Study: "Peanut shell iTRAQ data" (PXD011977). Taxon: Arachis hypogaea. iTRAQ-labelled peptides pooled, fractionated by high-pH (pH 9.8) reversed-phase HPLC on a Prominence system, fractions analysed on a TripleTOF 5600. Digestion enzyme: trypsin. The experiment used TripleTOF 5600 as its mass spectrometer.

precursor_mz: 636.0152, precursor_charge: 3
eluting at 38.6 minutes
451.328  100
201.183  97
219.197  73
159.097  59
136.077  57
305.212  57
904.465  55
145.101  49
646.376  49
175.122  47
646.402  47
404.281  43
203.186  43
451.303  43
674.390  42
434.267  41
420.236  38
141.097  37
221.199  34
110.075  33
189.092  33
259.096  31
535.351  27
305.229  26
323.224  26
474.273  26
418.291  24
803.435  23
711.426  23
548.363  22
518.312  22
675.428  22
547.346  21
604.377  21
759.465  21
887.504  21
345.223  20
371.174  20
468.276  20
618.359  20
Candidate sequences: {"(+304.21)-VNQIGSVTESIEAVR": "99%"}
Formula: C74[13C]7H140N23[15N]O28
Monoisotopic mass: 1905.0474 Da
Precursor mass error: -12.4 ppm
Intensity explained: 25%
Cleavages seen: 9 of 14
Labelled peaks: y1 at 175.122, intact tag at 305.212, y3 at 345.223, b1 at 404.281, y4 at 474.273, b3 at 646.376, y6 at 674.390, b4 at 759.465, y7 at 803.435, y8 at 904.465